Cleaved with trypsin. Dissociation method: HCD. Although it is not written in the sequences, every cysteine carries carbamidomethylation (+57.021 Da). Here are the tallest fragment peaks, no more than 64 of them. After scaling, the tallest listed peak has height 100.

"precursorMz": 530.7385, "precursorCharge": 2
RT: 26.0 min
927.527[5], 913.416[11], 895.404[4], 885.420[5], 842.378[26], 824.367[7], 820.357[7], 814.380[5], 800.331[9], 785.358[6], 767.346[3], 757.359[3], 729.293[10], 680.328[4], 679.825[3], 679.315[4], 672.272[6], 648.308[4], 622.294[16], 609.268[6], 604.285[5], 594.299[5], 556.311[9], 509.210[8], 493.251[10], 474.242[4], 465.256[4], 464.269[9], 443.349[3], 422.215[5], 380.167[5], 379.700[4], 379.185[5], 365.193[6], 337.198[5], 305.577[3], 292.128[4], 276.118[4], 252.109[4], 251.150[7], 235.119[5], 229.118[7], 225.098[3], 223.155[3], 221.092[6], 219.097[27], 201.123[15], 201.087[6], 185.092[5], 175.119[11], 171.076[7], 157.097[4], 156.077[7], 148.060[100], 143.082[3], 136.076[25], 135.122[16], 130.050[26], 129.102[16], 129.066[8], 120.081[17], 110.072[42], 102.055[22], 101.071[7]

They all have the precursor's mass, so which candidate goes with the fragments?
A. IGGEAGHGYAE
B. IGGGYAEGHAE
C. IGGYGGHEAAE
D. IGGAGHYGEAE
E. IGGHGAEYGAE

Option: E; peptide: IGGHGAEYGAE. Matched fragment ions of the b and y series: 6 for A, 5 for B, 4 for C, 5 for D and 10 for E.

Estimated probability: 0.99
Fragment matches: 101.07 is GA-28 internal, 102.06 is immonium E, 110.07 is immonium H, 129.07 is GA internal, 130.05 is y1-18, 136.08 is immonium Y, 148.06 is y1, 201.09 is y2-18, 219.10 is y2, 221.09 is YG internal, 252.11 is GGH internal, 276.12 is y3, 292.13 is YGA internal, 337.20 is a4, 365.19 is b4, 422.22 is b5, 465.26 is a6, 493.25 is b6, 594.30 is a7, 604.29 is b7-18, 622.29 is b7, 757.36 is a8, 767.35 is b8-18, 785.36 is b8, 814.38 is a9, 824.37 is b9-18, 842.38 is b9, 885.42 is a10, 895.40 is b10-18, 913.42 is b10